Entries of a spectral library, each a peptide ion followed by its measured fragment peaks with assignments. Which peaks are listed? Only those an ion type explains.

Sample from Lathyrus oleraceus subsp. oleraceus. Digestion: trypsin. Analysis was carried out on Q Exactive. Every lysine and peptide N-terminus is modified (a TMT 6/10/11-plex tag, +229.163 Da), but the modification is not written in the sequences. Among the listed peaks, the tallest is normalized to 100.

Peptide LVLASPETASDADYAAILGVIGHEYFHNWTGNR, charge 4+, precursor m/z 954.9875
110.072:18 [imm(H)]
120.081:36 [imm(F)]
136.076:21 [imm(Y)]
175.119:11 [y_1]
230.170:59 [intact tag]
302.099:6 [internal-DAD]
310.140:28 [internal-PET-H2O]
324.130:6 [internal-GHE]
328.150:7 [internal-PET]
343.255:23 [b_1]
346.183:8 [y_3]
350.135:10 [internal-ADY]
421.172:10 [internal-ADYA]
442.323:38 [b_2]
555.406:44 [b_3]
626.444:65 [b_4]
633.311:8 [y_5]
685.481:7 [a_5]
695.466:29 [b_5-H2O]
713.476:100 [b_5]
747.354:8 [y_6]
884.412:14 [y_7]
939.578:13 [b_7]
1031.482:13 [y_8]
1093.644:16 [b_9-H2O]
1194.544:19 [y_9]
1323.589:14 [y_10]
1460.653:7 [y_11]
1517.666:21 [y_12]
1631.772:5 [y_30 2+]
Probability correct: 0.99

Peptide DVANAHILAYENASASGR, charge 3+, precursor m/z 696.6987
110.072:92 [imm(H)]
112.088:3 [imm(R-NH3)]
136.076:10 [imm(Y)]
158.092:7 [y_1-NH3]
159.077:1 [internal-AS]
175.119:10 [y_1]
181.108:3 [internal-AH-CO]
186.087:3 [internal-AN]
199.180:2 [internal-IL-CO]
207.113:2 [internal-AY-CO]
209.103:1 [internal-AH]
215.114:2 [y_2-NH3]
216.098:2 [internal-ASG]
226.082:1 [internal-EN-H2O]
227.175:1 [internal-IL]
230.170:13 [intact tag]
232.140:2 [y_2]
235.108:2 [internal-AY]
244.092:2 [internal-EN]
293.113:3 [internal-YE]
302.146:3 [y_3-NH3]
319.172:3 [y_3]
345.197:11 [b_1]
373.182:2 [y_4-NH3]
390.209:4 [y_4]
407.156:2 [internal-YEN]
416.271:4 [a_2]
444.265:11 [b_2]
460.215:1 [y_5-NH3]
477.241:4 [y_5]
478.193:2 [internal-AYEN]
487.308:2 [a_3]
515.303:18 [b_3]
548.279:3 [y_6]
567.824:2 [b_9 2+]
601.350:8 [a_4]
629.345:71 [b_4]
644.309:1 [y_7-H2O]
645.294:3 [y_7-NH3]
662.321:12 [y_7]
672.387:23 [a_5]
700.382:100 [b_5]
773.353:2 [y_8-H2O]
791.363:8 [y_8]
809.444:35 [a_6]
837.441:48 [b_6]
922.531:5 [a_7]
936.424:2 [y_9-H2O]
950.525:7 [b_7]
954.427:13 [y_9]
1007.452:2 [y_10-H2O]
1025.465:21 [y_10]
1063.599:4 [b_8]
1120.536:1 [y_11-H2O]
1121.526:2 [y_11-NH3]
1138.549:27 [y_11]
1251.636:7 [y_12]
Probability correct: 0.90

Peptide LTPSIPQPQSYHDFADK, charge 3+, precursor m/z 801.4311
110.072:38 [imm(H)]
120.081:6 [imm(F)]
136.076:11 [imm(Y)]
230.170:100 [intact tag]
295.140:13 [internal-PQS-H2O]
313.151:19 [internal-PQS]
315.260:8 [a_1]
343.254:28 [b_1]
376.275:56 [y_1]
388.162:4 [internal-SYH]
416.306:4 [a_2]
426.292:4 [b_2-H2O]
444.302:38 [b_2]
471.199:3 [internal-HDFA]
491.303:10 [y_2]
503.191:5 [internal-SYHD]
562.338:18 [y_3]
600.392:14 [a_4]
610.375:11 [b_4-H2O]
628.386:51 [b_4]
709.408:28 [y_4]
713.476:38 [a_5]
723.461:7 [b_5-H2O]
741.471:48 [b_5]
824.437:26 [y_5]
961.495:19 [y_6]
966.584:15 [b_7]
1191.686:4 [b_9]
Probability correct: 0.99

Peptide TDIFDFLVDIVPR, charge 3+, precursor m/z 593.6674
120.081:60 [imm(F)]
158.093:3 [y_1-NH3]
175.119:9 [y_1]
201.123:5 [internal-DI-CO]
215.103:3 [internal-VD]
229.118:5 [internal-DI]
230.170:5 [intact tag]
235.108:3 [internal-FD-CO]
255.145:26 [y_2-NH3]
263.103:4 [internal-FD]
272.172:20 [y_2]
328.187:5 [internal-LVD]
331.218:4 [b_1]
371.240:5 [y_3]
446.245:42 [b_2]
484.324:30 [y_4]
531.333:4 [a_3]
559.329:24 [b_3]
599.351:27 [y_5]
698.419:8 [y_6]
821.424:100 [b_5]
968.489:15 [b_6]
Probability correct: 0.99

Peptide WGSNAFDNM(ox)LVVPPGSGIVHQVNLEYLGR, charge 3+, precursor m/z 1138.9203
110.071:12 [imm(H)]
120.081:33 [imm(F)]
136.076:5 [imm(Y)]
175.119:8 [y_1]
230.077:3 [internal-DN]
230.170:37 [intact tag]
232.140:4 [y_2]
237.134:4 [internal-VH]
252.135:4 [internal-PPG]
263.103:7 [internal-FD]
266.125:4 [internal-HQ]
299.134:10 [internal-PGSG]
377.145:6 [internal-FDN]
412.218:7 [internal-PGSGI]
416.249:9 [b_1]
479.233:6 [internal-HQVN]
508.288:11 [y_4]
509.271:7 [internal-PPGSGI]
560.301:12 [b_3]
674.345:32 [b_4]
717.390:10 [a_5]
745.383:56 [b_5]
864.456:9 [y_7]
892.450:16 [b_6]
963.527:19 [y_8]
1007.480:53 [b_7]
1091.586:15 [y_9]
1121.523:36 [b_8]
1204.556:49 [b_9-CH4SO]
1228.647:17 [y_10]
1268.551:100 [b_9]
1641.867:9 [y_15]
1738.938:10 [y_16]
Probability correct: 0.99

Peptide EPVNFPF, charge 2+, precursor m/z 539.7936
120.081:61 [imm(F)]
166.086:3 [y_1]
169.133:7 [internal-PV-CO]
197.128:7 [internal-PV]
230.170:34 [intact tag]
245.128:3 [y_2-H2O]
263.139:93 [y_2]
311.171:13 [internal-PVN]
331.217:33 [a_1]
359.212:100 [b_1]
410.207:1 [y_3]
456.265:47 [b_2]
527.339:35 [a_3]
555.334:50 [b_3]
641.382:30 [a_4]
669.376:85 [b_4]
788.450:19 [a_5]
799.416:1 [b_5-NH3]
816.444:6 [b_5]
Probability correct: 0.99